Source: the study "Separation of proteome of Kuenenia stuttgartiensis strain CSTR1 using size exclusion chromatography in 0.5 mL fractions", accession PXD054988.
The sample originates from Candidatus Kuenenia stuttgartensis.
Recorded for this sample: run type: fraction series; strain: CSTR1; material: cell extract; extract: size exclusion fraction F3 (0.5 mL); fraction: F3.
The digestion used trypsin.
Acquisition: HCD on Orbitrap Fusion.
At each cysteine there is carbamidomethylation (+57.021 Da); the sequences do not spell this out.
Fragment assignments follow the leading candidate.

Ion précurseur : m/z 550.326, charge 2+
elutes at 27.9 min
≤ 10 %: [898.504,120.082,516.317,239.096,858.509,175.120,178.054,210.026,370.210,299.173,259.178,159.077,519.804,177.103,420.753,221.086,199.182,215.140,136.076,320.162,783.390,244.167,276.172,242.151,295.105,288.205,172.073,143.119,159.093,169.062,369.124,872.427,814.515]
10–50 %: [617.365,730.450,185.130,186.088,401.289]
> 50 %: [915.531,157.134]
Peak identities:
m/z 175.120: y1 +R
m/z 288.205: y2 +L
m/z 401.289: y3 +L
m/z 516.317: y4 +D
m/z 617.365: y5 +T
m/z 730.450: y6 +I
m/z 858.509: y7 +Q
m/z 915.531: y8 +G
m/z 185.130: b2 +AI
m/z 242.151: b3 +G
m/z 370.210: b4 +Q
m/z 420.753: y7-H2O²⁺
m/z 898.504: y8-NH3
m/z 157.134: a2
m/z 186.088: internal-GQ
m/z 215.140: internal-IT
m/z 299.173: internal-IGQ
Putative peptide: AIGQITDLLR 0.99
Mods: none
Monoisotopic mass: 1098.6397 Da
Intensity explained: 80%
Backbone bonds with an ion: 8 of 9
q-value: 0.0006
Protein: Putative membrane protein (KsCSTR_03990, Q1PXS6)
Protein positions: 235-244
Neutral mass: 1098.637 Da